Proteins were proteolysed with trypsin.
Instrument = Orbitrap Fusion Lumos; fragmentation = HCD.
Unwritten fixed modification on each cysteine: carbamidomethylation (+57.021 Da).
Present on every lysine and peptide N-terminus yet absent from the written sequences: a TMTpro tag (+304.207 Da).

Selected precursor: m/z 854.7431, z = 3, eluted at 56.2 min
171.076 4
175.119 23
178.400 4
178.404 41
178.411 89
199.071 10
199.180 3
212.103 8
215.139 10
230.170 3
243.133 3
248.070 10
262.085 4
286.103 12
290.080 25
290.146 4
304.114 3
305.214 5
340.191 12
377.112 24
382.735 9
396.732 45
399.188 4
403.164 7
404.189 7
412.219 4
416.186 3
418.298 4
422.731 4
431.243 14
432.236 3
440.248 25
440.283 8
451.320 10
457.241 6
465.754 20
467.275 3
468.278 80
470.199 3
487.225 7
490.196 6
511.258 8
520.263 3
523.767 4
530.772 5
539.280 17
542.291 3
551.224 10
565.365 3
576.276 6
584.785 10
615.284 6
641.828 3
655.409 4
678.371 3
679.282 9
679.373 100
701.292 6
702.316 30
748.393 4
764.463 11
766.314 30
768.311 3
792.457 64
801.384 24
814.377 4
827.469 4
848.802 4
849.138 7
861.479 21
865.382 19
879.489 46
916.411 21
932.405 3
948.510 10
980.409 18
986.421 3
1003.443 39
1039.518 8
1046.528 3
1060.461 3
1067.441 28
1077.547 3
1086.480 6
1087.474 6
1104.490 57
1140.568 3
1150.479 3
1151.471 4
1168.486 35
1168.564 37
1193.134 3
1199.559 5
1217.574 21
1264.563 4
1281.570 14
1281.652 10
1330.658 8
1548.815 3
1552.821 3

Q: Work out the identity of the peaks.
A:
b3: 679.373
b1: 468.278
b4: 792.457
y10-CH4SO: 1104.490
b5: 879.489
y9-CH4SO: 1003.443
b7: 1168.564
y10: 1168.486
y6: 766.314
y6-CH4SO: 702.316
y9: 1067.441
internal CE: 290.080
internal SCE: 377.112
y7-CH4SO: 801.384
y1: 175.119
b5-H2O: 861.479
y8-CH4SO: 916.411
y11-CH4SO: 1217.574
y7: 865.382
y8: 980.409
y11: 1281.570
internal TSD-H2O: 286.103
a4: 764.463
internal LT: 215.139
b8: 1281.652
internal SC: 248.070
y4: 551.224
y5: 679.282
y12-CH4SO: 1330.658
b6: 1039.518
a1: 440.283
internal PN: 212.103
internal CEL: 403.164
y4-CH4SO: 487.225
y3: 404.189
internal ISCE: 490.196
y5-CH4SO: 615.284
internal PNISCE: 701.292
intact tag: 305.214
y2: 290.146
y10-NH3: 1151.471
internal M(+15.99)N: 262.085
internal PNIS: 412.219
a7: 1140.568
internal EL: 243.133
y10-H2O: 1150.479
internal TSD: 304.114

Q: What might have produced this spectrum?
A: YPNISCELLTSDVSQM(+15.99)NDR (prob. 0.99)

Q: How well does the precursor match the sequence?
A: m/z calculated: 854.7427. Resulting error: +0.5 ppm.

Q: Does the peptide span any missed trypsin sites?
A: No missed sites.

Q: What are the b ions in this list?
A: b1, b3, b4, b5, b6, b7 and b8.

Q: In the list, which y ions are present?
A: y1, y2, y3, y4, y5, y6, y7, y8, y9, y10 and y11.